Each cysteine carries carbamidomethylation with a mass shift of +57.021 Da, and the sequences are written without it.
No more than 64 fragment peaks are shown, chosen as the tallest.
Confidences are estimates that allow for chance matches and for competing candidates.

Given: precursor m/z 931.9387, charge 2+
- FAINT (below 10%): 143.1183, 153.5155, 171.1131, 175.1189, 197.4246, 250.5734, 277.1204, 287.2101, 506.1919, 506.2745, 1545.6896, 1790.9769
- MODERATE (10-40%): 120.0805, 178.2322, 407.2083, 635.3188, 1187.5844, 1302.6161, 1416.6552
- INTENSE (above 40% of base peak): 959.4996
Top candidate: VAFENDNNPNIEVTMR
Est. probability: 99%
Monoisotopic mass: 1861.8629 Da
Mass error: -0.0 ppm
Share of listed intensity explained: 85%
Observed mass: 1861.863 Da
Order not shown by the fragments: V1-A2, P9-I11, T14-M15
Fragment annotation:
y1 175.1189
y3 407.2083
y4 506.2745
y5 635.3188
y8 959.4996
y10 1187.5844
y11 1302.6161
y12 1416.6552
y13 1545.6896
b2 171.1131
a2 143.1183
internal FE 277.1204
internal FEND 506.1919
immonium F 120.0805

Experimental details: Organisms in this study: Spodoptera frugiperda and Trichoplusia ni. The sample: strain: High Five; material: cells; extract: tryptic peptides, high pH reversed-phase prefractionated; method: MaxQuant Andromeda peak list, HCD FTMS. Digestion was done with trypsin. The peak lists were processed by MaxQuant, which moves fragments of known charge to their 1+ m/z.